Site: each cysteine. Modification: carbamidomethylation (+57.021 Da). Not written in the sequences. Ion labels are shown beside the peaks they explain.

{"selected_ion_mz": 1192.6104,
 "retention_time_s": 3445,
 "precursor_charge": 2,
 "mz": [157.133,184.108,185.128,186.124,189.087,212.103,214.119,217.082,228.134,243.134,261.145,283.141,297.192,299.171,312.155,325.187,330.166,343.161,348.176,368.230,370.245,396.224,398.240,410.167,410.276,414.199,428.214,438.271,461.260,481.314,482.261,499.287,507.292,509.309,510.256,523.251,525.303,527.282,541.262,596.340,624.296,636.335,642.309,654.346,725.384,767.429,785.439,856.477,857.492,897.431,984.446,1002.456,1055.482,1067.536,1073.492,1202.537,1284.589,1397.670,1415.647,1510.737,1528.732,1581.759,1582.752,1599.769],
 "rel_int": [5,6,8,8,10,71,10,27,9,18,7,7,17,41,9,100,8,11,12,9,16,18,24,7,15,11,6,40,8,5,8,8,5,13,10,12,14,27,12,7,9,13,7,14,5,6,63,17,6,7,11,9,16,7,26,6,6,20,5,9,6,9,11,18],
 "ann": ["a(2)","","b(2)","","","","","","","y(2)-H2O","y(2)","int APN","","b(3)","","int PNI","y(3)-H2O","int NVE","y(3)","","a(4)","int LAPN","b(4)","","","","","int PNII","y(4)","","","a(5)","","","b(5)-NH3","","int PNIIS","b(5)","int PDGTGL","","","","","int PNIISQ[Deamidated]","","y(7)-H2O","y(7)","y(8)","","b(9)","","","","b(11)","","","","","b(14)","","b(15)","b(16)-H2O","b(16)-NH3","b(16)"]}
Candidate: ALNVEPDGTGLTCSLAPNIISQ[Deamidated]L (prob. 95%)
Mods: deamidation on Q22 | Formula: C102H170N26O37S | Calculated monoisotopic mass: 2383.1941 Da | Explained intensity: 58% | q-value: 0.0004 | Source protein: Peroxiredoxin-5, mitochondrial (PRDX5, P30044) | Location: 192-214 | Protein's organism: Homo sapiens | Measured neutral mass: 2383.206 Da | Stretches of unproven order: A1-L2, P6-T9, G10-L11, T12-S14, P17-I19, Q22-L23

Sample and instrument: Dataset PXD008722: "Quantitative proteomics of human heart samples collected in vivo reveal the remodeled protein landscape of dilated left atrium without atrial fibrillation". This one is from Homo sapiens. Conditions of this sample: material: right atrium biopsy; clinical group: mitral valve regurgitation; fraction: 7. Peptides were generated by digestion with trypsin. Instrument: Q Exactive; fragmentation: HCD.